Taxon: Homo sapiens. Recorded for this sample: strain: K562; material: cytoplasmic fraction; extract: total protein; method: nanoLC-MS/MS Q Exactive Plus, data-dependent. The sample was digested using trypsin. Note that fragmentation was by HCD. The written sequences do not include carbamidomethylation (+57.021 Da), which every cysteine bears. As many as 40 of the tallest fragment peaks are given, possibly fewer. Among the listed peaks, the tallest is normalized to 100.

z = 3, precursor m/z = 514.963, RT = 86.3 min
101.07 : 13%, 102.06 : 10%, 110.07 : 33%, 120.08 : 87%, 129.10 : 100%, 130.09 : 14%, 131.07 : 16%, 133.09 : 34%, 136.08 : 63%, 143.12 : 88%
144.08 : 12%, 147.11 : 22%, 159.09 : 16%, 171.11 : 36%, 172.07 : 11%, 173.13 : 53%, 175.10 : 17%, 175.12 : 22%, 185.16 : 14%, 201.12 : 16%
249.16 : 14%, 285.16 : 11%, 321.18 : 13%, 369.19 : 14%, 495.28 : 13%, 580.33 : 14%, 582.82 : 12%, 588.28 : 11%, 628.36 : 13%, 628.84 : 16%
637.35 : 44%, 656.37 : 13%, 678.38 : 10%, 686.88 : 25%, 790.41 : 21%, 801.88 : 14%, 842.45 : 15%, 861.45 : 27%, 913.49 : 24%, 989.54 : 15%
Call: GLVNGLKAGPMALSSK
Probability: 99%
Other contenders: none
PTMs: none
Chemical formula: C67H119N19O20S
Theoretical neutral mass: 1541.8599 Da
Intensity explained: 46%
Bond coverage: 8 of 15
Protein match: Microtubule-associated protein 1A (MAP1A, P78559)
Taxon: Homo sapiens
Assignments: 147.11 (y1) | 321.18 (y3) | 790.41 (y8) | 861.45 (y9) | 989.54 (y10) | 495.28 (y10^2+) | 580.33 (y12^2+) | 637.35 (y13^2+) | 686.88 (y14^2+) | 171.11 (b2) | 129.10 (y1-H2O) | 130.09 (y1-NH3) | 628.84 (y13-NH3^2+) | 678.38 (y14-NH3^2+) | 143.12 (a2) | 285.16 (int(NGL))